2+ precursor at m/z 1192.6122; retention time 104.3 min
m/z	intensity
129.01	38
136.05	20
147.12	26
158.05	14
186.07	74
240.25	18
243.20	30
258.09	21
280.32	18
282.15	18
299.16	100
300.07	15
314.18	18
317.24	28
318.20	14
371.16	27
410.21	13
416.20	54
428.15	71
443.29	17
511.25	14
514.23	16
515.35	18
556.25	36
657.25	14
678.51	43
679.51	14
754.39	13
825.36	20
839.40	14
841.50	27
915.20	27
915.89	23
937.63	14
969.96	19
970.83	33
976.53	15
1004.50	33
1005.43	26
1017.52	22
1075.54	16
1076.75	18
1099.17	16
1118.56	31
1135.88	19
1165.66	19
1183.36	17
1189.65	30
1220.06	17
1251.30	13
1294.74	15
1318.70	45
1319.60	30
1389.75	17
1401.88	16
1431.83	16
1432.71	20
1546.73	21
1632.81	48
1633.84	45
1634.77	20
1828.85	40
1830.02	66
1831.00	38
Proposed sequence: NALEQPVSNLENAYYYVVGLK, probability 99%
Modifications: none
Molecular formula: C109H166N26O34
Error: +1.6 ppm
Backbone bonds with an ion: 18 of 20
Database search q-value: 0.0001
Neutral mass: 2383.210 Da
Fragment assignments: 129.01 y1-H2O | 136.05 imm(Y) | 147.12 y1 | 158.05 a2 | 186.07 b2 | 243.20 y2-NH3 | 282.15 b3-NH3 | 299.16 b3 | 317.24 y3 | 410.21 b4-H2O | 416.20 y4 | 428.15 b4 | 515.35 y5 | 556.25 b5 | 678.51 y6 | 679.51 y6+i | 839.40 b8 | 841.50 y7 | 915.20 y16²⁺ | 969.96 y17-H2O²⁺ | 1004.50 y8 | 1005.43 y8+i | 1075.54 y9 | 1135.88 y20²⁺ | 1189.65 y10 | 1318.70 y11 | 1319.60 y11+i | 1431.83 y12 | 1632.81 y14 | 1633.84 y14+i | 1828.85 y16

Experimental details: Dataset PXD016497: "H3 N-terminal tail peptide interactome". The analysed material came from Xenopus laevis. Digestion: trypsin. For these measurements the instrument was Orbitrap Fusion and fragmentation was done by HCD. Fragment masses are of low resolution, good to about 0.5 m/z.